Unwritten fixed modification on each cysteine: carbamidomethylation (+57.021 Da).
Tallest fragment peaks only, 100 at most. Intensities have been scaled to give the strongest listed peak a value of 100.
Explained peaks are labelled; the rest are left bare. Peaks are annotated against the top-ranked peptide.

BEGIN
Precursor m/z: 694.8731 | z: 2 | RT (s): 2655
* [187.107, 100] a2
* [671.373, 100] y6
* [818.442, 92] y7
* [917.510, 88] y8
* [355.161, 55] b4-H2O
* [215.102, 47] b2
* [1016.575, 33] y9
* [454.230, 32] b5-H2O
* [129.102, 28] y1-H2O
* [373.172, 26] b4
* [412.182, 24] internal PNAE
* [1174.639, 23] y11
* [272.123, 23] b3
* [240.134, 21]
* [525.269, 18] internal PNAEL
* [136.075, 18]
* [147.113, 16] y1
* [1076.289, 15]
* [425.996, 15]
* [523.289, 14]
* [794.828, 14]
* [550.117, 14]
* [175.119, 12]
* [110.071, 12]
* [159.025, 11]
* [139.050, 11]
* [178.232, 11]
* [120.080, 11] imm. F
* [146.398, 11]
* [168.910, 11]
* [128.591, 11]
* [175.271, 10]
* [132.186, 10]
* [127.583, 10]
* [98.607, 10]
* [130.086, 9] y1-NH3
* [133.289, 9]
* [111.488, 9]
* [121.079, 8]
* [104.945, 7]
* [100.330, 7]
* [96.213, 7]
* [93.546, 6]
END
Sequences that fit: {"DVGTVVFPNAELK": "secure"}
Modified residues: none
Chemical formula: C63H101N15O20
Calculated monoisotopic mass: 1387.7347 Da
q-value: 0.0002
Source protein: Cytidylate kinase (cmk, A0A2M8TQ94)
Taxon: Prevotella intermedia
Neutral mass: 1387.732 Da
Order not fixed by the main ion series: D1-V2, P8-L12

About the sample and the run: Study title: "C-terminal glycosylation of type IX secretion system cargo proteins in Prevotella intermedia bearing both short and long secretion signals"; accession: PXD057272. The biological material was derived from Prevotella intermedia ATCC 25611 = DSM 20706. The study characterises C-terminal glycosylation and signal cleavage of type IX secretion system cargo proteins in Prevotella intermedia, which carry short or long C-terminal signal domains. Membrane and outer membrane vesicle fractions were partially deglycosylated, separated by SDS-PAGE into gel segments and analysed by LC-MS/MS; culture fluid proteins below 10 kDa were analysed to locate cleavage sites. Conditions of this sample: strain: ATCC 25611; medium: brain-heart infusion and tryptic soy broth with hemin, vitamin K and cysteine; time: 24 h growth. The protease here was trypsin. Instrument = Orbitrap Fusion Lumos.